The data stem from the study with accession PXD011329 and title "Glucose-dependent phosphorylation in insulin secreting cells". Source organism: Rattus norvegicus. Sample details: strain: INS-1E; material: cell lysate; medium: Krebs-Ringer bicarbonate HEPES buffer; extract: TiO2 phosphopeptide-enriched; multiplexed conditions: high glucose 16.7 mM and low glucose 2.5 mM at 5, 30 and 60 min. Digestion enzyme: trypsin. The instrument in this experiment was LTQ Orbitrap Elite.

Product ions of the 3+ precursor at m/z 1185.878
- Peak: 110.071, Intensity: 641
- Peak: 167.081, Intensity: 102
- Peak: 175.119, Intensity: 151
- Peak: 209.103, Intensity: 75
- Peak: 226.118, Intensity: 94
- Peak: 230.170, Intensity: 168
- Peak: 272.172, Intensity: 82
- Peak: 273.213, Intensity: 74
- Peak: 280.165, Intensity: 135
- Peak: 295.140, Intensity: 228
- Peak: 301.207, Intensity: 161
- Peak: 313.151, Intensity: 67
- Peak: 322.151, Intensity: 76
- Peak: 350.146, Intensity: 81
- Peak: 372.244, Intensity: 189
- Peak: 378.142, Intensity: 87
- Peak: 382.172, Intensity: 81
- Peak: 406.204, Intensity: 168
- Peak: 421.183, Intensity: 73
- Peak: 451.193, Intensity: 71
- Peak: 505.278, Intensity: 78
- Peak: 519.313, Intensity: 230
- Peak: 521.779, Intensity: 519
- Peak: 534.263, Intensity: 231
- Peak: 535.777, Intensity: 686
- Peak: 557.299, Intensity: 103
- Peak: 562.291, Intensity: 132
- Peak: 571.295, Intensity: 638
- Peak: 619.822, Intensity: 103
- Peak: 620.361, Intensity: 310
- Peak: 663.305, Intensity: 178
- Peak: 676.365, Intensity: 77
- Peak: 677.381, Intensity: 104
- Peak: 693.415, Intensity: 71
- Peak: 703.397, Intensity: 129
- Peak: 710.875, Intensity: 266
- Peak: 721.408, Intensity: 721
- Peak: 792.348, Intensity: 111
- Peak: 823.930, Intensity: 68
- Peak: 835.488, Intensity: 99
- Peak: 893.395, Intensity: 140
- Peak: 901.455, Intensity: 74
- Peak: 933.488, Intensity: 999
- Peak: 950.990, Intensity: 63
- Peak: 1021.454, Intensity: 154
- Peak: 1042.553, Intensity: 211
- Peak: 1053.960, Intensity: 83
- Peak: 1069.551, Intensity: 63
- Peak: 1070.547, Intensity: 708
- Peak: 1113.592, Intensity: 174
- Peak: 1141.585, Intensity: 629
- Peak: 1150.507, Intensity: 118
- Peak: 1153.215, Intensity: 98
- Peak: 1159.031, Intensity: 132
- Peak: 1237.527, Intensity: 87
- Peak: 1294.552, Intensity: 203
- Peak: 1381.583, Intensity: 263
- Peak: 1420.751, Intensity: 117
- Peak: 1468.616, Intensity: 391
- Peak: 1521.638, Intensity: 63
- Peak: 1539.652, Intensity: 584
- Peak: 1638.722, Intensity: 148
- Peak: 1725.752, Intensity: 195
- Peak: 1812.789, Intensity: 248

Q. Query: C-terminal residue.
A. R, arginine.

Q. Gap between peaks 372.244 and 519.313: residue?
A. Spacing 147.069 -> phenylalanine (F), residue mass 147.068.

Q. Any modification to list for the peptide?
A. Yes, the peptide is modified: a TMT 6/10/11-plex tag on the N-terminus and phosphorylation on S12.

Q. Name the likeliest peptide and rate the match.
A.
- [+229.1629]-AAFTTPDHAPLS[+79.9663]PQSSVASSGSEQTEEQGSSR: 0.99

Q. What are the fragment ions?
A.
| m/z | ion |
|---|---|
| 175.119 | y1 |
| 406.204 | y4 |
| 534.263 | y5 |
| 663.305 | y6 |
| 792.348 | y7 |
| 893.395 | y8 |
| 1021.454 | y9 |
| 1150.507 | y10 |
| 1237.527 | y11 |
| 1294.552 | y12 |
| 1381.583 | y13 |
| 1468.616 | y14 |
| 1539.652 | y15 |
| 1638.722 | y16 |
| 1725.752 | y17 |
| 1812.789 | y18 |
| 301.207 | b1 |
| 372.244 | b2 |
| 519.313 | b3 |
| 620.361 | b4 |
| 721.408 | b5 |
| 933.488 | b7 |
| 1070.547 | b8 |
| 535.777 | b8^2+ |
| 1141.585 | b9 |
| 571.295 | b9^2+ |
| 619.822 | b10^2+ |
| 676.365 | b11^2+ |
| 1521.638 | y15-18 |
| 1053.960 | y21-98^2+ |
| 1159.031 | y23-98^2+ |
| 703.397 | b5-18 |
| 562.291 | b9-18^2+ |
| 1420.751 | b12-98 |
| 710.875 | b12-98^2+ |
| 273.213 | a1 |
| 693.415 | a5 |
| 1042.553 | a8 |
| 1113.592 | a9 |
| 1153.215 | parent-98^3+ |
| 209.103 | HA internal |
| 226.118 | PQ internal |
| 295.140 | PQS-18 internal |
| 313.151 | PQS internal |
| 350.146 | PDH internal |
| 378.142 | PLS[+79.9663] internal |
| 421.183 | PDHA internal |
| 451.193 | TPDH internal |
| 110.071 | imm(H) |
| 230.170 | whole tag |